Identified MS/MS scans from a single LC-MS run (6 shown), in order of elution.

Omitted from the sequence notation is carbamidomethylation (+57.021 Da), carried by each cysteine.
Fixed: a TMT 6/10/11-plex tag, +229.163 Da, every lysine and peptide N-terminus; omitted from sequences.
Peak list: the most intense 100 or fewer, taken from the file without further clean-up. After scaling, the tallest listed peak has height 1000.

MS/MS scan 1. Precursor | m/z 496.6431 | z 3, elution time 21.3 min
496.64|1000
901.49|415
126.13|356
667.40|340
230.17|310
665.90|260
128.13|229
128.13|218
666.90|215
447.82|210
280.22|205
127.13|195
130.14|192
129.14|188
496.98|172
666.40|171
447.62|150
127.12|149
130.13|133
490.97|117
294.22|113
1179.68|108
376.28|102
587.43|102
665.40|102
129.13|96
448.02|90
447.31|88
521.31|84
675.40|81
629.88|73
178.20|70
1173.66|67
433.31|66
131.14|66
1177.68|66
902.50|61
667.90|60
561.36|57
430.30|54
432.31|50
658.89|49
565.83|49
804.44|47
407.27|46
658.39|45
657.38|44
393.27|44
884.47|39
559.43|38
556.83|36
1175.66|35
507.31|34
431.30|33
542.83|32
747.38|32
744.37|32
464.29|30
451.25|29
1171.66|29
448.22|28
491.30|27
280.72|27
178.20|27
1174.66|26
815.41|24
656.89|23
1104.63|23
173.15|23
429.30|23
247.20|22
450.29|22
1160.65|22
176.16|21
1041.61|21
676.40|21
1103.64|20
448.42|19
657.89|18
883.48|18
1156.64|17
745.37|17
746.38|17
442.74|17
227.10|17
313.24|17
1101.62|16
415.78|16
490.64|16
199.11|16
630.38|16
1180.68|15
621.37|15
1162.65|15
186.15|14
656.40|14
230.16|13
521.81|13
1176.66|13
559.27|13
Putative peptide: KPENNAK, very strong, 99%
Organism: Mus musculus; Order not shown by the fragments: none
Assigned peaks: tag reporter 126.13, tag reporter 127.12, tag reporter 127.13, tag reporter 128.13, tag reporter 128.13, tag reporter 129.13, tag reporter 129.14, tag reporter 130.13, tag reporter 130.14, tag reporter 131.14, cleaved tag 230.17, b_1(2+) 294.22, y_1 376.28, b_3(2+) 407.27, y_2-H2O 429.30, y_6-NH3(2+) 442.74, y_2 447.31, y_6(2+) 451.25, b_4(2+) 464.29, p-H2O(3+) 490.64, p-NH3(3+) 490.97, p-NH3(3+) isotope 491.30, p(3+) 496.64, p(3+) isotope 496.98, b_5(2+) 521.31, b_5(2+) isotope 521.81, b_6(2+) 556.83, a_1 559.43, y_3 561.36, b_1 587.43, y_4-H2O 657.38, y_4 675.40, y_4 isotope 676.40, y_5 804.44, y_6-H2O 883.48, y_6-NH3 884.47, y_6 901.49, y_6 isotope 902.50, b_5 1041.61

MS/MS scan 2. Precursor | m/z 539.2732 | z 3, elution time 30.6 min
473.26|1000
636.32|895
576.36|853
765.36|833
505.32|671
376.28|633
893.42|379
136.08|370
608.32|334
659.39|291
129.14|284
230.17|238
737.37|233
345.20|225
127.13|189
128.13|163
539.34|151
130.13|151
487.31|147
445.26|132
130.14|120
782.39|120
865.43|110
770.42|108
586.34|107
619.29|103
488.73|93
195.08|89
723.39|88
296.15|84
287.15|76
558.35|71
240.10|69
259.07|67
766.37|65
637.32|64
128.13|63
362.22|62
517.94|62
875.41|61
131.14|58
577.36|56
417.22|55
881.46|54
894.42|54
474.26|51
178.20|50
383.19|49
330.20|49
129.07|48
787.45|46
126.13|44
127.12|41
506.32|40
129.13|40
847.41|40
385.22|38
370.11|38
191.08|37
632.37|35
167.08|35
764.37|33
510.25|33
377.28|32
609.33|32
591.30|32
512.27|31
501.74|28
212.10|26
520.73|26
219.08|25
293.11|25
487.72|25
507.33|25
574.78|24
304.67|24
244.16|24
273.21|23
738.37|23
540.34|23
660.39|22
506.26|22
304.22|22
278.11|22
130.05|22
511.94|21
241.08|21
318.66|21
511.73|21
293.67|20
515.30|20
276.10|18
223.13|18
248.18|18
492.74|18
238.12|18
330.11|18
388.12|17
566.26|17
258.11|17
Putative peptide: DQYEQM[Oxidation]AEK, very strong, 99%
Order not shown by the fragments: none
Assigned peaks: tag reporter 126.13, tag reporter 127.12, tag reporter 127.13, tag reporter 128.13, tag reporter 128.13, tag reporter 129.13, tag reporter 129.14, tag reporter 130.13, tag reporter 130.14, tag reporter 131.14, immonium Y 136.08, internal M[Oxidation]A-CO 191.08, internal M[Oxidation]A 219.08, cleaved tag 230.17, internal EQ-H2O 240.10, y_2-H2O(2+) 244.16, internal EQ 258.11, internal QM[Oxidation] 276.10, internal YE 293.11, b_1 345.20, y_1 376.28, y_1 isotope 377.28, y_5-H2O(2+) 417.22, a_2 445.26, b_2 473.26, b_2 isotope 474.26, y_2-H2O 487.31, y_2 505.32, y_2 isotope 506.32, p-CH4SO(3+) 517.94, y_3-H2O 558.35, y_3 576.36, y_3 isotope 577.36, a_3 608.32, a_3 isotope 609.33, b_3-NH3 619.29, b_3 636.32, b_3 isotope 637.32, y_4-CH4SO 659.39, y_4-CH4SO isotope 660.39, y_4 723.39, a_4 737.37, a_4 isotope 738.37, b_4 765.36, b_4 isotope 766.37, y_5-CH4SO 787.45, a_5 865.43, b_5-H2O 875.41, b_5 893.42, b_5 isotope 894.42

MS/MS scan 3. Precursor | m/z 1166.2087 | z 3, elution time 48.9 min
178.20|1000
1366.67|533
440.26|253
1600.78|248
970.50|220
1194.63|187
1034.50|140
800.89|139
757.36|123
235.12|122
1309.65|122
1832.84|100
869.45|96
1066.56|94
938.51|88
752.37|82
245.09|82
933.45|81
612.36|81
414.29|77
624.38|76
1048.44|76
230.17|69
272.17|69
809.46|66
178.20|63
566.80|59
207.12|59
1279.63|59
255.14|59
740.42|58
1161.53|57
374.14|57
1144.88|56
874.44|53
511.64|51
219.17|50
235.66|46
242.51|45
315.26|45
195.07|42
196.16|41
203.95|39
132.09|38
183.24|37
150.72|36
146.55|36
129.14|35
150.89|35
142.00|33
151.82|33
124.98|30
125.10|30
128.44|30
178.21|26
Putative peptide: LAM[Oxidation]DQETPM[Oxidation]EISSSDPHGDQQENAALPAPR, strong, 90%
Organism: Mus musculus; Order not shown by the fragments: L1-A2, M3-E6, P8-D15, N23-A24, A25-L26, P27-A28, P29-R30
Assigned peaks: tag reporter 129.14, internal PH-CO 207.12, cleaved tag 230.17, internal PH 235.12, internal PM[Oxidation] 245.09, y_2-NH3 255.14, y_2 272.17, a_1 315.26, internal PM[Oxidation]E 374.14, b_2 414.29, y_4 440.26, b_4-CH4SO 612.36, y_6 624.38, b_5-CH4SO 740.42, y_14(2+) 752.37, y_15(2+) 800.89, y_8 809.46, b_6-CH4SO 869.45, b_6 933.45, y_9 938.51, b_7-CH4SO 970.50, b_7 1034.50, y_10 1066.56, p-CH4SO(3+) 1144.88, y_11 1194.63, y_12 1309.65, y_13 1366.67, y_15 1600.78, b_15-CH4SO 1832.84

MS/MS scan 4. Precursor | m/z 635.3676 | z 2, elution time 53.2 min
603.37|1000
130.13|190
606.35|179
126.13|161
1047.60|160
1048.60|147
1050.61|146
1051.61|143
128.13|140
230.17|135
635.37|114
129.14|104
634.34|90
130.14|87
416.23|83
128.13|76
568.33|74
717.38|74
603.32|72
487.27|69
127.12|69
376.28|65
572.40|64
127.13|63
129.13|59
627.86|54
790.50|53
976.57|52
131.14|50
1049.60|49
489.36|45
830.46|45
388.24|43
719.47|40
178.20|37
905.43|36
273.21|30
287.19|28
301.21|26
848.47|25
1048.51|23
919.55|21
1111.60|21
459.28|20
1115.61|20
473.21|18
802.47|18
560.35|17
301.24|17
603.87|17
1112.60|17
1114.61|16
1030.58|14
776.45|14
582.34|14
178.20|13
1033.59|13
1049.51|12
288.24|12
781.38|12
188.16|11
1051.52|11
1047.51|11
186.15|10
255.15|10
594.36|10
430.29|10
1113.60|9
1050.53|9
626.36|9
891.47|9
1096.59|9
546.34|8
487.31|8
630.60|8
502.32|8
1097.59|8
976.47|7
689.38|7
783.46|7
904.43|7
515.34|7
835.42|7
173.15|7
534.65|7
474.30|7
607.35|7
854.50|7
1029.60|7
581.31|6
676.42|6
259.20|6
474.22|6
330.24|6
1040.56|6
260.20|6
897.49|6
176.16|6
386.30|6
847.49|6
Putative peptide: GEAFM[Oxidation]LK, strong, 90%
Order not shown by the fragments: F4-M5
Assigned peaks: tag reporter 126.13, tag reporter 127.12, tag reporter 127.13, tag reporter 128.13, tag reporter 128.13, tag reporter 129.13, tag reporter 129.14, tag reporter 130.13, tag reporter 130.14, tag reporter 131.14, cleaved tag 230.17, a_1 259.20, b_1 287.19, y_1 376.28, a_2 388.24, b_2 416.23, a_3 459.28, b_3 487.27, y_2 489.36, y_3-CH4SO 572.40, p-CH4SO(2+) 603.37, p-CH4SO(2+) isotope 603.87, p-H2O(2+) 626.36, p(2+) 635.37, b_5-CH4SO 717.38, y_4-CH4SO 719.47, b_5 781.38, y_4 783.46, y_5-CH4SO 790.50, b_6-CH4SO 830.46, y_5 854.50, y_6-CH4SO 919.55

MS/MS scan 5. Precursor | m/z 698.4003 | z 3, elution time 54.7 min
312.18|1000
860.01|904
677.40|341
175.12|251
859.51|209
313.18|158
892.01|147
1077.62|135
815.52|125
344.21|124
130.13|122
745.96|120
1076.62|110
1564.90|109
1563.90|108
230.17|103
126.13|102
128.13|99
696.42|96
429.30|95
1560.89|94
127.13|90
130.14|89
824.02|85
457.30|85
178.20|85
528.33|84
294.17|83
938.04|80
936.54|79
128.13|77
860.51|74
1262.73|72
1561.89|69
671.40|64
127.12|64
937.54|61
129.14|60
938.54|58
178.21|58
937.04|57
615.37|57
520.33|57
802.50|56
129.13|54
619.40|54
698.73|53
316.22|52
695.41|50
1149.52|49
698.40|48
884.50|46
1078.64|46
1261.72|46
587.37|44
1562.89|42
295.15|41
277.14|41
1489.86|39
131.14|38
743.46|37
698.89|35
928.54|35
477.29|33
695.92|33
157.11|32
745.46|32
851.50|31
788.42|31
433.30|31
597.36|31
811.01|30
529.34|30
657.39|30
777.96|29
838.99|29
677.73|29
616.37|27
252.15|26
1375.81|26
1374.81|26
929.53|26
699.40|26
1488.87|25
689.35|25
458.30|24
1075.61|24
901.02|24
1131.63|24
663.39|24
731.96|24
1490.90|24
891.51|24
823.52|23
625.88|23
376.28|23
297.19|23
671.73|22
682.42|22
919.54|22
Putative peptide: NIASM[Oxidation]VRPGGLLVIDHR, very strong, 99%
Organism: Mus musculus; Order not shown by the fragments: M5-R7, P8-D15
Assigned peaks: tag reporter 126.13, tag reporter 127.12, tag reporter 127.13, tag reporter 128.13, tag reporter 128.13, tag reporter 129.13, tag reporter 129.14, tag reporter 130.13, tag reporter 130.14, tag reporter 131.14, y_1-H2O 157.11, y_1 175.12, cleaved tag 230.17, y_2-H2O 294.17, y_2-NH3 295.15, y_2 312.18, y_2 isotope 313.18, a_1 316.22, b_1 344.21, a_2 429.30, b_2 457.30, b_2 isotope 458.30, b_3 528.33, b_3 isotope 529.34, a_4 587.37, b_4-H2O 597.36, b_4 615.37, b_4 isotope 616.37, y_12-H2O(2+) 657.39, p(3+) 698.40, p(3+) isotope 698.73, b_15(2+) 891.51, y_10 1076.62, y_10 isotope 1077.62

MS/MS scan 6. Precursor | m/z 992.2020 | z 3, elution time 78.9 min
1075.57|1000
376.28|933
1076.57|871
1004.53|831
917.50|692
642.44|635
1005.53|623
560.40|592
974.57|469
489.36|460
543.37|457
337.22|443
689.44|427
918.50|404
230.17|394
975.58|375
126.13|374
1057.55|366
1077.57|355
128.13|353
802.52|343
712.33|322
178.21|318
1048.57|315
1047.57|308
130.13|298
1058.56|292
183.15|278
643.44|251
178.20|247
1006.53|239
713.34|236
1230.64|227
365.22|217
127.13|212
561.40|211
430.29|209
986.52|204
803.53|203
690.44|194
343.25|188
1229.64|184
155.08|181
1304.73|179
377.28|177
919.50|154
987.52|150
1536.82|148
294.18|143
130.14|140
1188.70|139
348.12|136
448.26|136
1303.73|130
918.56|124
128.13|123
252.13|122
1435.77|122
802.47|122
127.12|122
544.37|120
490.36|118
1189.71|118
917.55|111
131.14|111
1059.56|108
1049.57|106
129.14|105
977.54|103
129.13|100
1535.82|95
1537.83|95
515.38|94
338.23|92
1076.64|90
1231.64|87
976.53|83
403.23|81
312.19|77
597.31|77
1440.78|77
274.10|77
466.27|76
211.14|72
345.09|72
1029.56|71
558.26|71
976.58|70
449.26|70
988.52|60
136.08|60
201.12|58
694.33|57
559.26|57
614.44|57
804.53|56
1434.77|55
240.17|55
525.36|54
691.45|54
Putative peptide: LSLVCDSAPGPITMDLTGDLEALK, very strong, 99%
Organism: Mus musculus; Order not shown by the fragments: P9-G10, P11-I12, L16-T17
Assigned peaks: tag reporter 126.13, tag reporter 127.12, tag reporter 127.13, tag reporter 128.13, tag reporter 128.13, tag reporter 129.13, tag reporter 129.14, tag reporter 130.13, tag reporter 130.14, tag reporter 131.14, internal PG 155.08, internal PI-CO 183.15, internal SL 201.12, internal PI 211.14, cleaved tag 230.17, internal PGP 252.13, internal DSA 274.10, internal PIT-H2O 294.18, internal PIT 312.19, b_1 343.25, internal TMD 348.12, internal PGPI 365.22, y_1 376.28, y_1 isotope 377.28, b_2 430.29, internal PGPIT 466.27, y_2 489.36, y_2 isotope 490.36, a_3 515.38, b_3-H2O 525.36, b_3 543.37, b_3 isotope 544.37, internal PITMD 558.26, y_3 560.40, y_3 isotope 561.40, internal PGPITM 597.31, a_4 614.44, b_4 642.44, b_4 isotope 643.44, y_4 689.44, y_4 isotope 690.44, y_4 2nd isotope 691.45, b_5 802.47, y_5 802.52, y_5 isotope 803.53, y_5 2nd isotope 804.53, b_6 917.50, y_6 917.55, b_6 isotope 918.50, y_6 isotope 918.56, b_6 2nd isotope 919.50, y_7 974.57, y_7 isotope 975.58, a_7 976.53, y_7 2nd isotope 976.58, p-NH3(3+) 986.52, b_7 1004.53, b_7 isotope 1005.53, b_7 2nd isotope 1006.53, y_18(2+) 1029.56, a_8 1047.57, a_8 isotope 1048.57, a_8 2nd isotope 1049.57, b_8-H2O 1057.55, b_8-H2O isotope 1058.56, b_8-H2O 2nd isotope 1059.56, b_8 1075.57, b_8 isotope 1076.57, b_8 2nd isotope 1077.57, y_9 1188.70, y_9 isotope 1189.71, b_10 1229.64, b_10 isotope 1230.64, b_10 2nd isotope 1231.64, y_10 1303.73, y_10 isotope 1304.73, y_11 1434.77, y_12 1535.82, y_12 isotope 1536.82, y_12 2nd isotope 1537.83

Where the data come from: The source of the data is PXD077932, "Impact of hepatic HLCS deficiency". The sample comes from Mus musculus. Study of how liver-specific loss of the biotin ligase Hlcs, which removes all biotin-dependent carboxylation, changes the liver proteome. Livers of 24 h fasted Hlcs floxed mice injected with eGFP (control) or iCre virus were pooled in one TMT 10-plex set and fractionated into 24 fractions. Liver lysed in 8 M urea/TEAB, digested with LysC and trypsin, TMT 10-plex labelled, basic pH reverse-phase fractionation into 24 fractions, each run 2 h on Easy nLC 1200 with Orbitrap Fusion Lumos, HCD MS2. The proteins were cleaved with trypsin. The instrument in this experiment was Orbitrap Fusion Lumos; ions were fragmented by HCD.